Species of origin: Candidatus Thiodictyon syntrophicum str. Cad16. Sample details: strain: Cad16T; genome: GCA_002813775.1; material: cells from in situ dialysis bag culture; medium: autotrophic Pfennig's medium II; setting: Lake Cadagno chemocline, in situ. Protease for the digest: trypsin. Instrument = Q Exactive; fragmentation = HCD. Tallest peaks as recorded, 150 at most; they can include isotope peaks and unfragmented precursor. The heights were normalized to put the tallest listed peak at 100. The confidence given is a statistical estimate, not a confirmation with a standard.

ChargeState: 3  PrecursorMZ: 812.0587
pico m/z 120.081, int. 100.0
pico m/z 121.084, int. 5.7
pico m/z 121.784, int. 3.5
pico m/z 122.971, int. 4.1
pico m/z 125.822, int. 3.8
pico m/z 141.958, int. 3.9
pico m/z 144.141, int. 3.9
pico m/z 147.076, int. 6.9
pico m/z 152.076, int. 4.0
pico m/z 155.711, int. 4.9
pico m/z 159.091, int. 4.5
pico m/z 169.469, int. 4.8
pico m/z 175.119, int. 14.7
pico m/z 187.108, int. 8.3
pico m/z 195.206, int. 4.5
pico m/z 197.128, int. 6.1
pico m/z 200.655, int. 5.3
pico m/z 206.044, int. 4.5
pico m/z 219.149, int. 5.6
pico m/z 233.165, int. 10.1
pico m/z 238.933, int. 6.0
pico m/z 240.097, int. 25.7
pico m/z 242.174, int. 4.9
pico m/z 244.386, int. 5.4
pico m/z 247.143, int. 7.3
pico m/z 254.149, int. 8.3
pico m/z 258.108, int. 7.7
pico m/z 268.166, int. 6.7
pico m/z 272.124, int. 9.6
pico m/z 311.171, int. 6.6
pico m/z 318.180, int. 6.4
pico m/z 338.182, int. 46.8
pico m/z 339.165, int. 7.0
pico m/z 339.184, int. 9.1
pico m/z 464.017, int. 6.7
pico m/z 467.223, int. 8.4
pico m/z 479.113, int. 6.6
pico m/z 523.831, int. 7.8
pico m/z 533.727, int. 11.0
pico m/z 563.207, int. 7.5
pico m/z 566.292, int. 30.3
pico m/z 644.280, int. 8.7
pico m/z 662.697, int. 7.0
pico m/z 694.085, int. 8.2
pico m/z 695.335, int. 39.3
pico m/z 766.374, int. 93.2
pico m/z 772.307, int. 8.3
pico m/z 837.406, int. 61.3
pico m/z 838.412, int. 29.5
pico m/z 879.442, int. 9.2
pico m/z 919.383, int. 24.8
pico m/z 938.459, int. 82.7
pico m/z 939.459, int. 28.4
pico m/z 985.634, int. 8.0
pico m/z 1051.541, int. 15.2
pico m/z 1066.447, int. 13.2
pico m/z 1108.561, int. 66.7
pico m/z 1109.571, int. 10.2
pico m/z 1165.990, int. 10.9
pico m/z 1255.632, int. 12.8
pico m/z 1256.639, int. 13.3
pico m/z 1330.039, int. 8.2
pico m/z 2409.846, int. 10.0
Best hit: EQVGDENFFLFGLTAAEVEYR
Reliability: very high
Calculated monoisotopic mass: 2433.1489 Da | Precursor mass error: +2.2 ppm | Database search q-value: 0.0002
Annotation: y(1) (175.119), y(2) (338.182), y(3) (467.223), y(4) (566.292), y(5) (695.335), y(6) (766.374), y(7) (837.406), y(8) (938.459), y(9) (1051.541), y(10) (1108.561), y(11) (1255.632), b(2) (258.108), b(7) (772.307), b(8) (919.383), b(9) (1066.447), b(2)-18 (240.097), b(3)-18 (339.165), internal VGD (272.124), internal LFG (318.180), imm(F) (120.081), imm(F) isotope (121.084), y(2) isotope (339.184), y(7) isotope (838.412), y(8) isotope (939.459), y(10) isotope (1109.571), y(11) isotope (1256.639)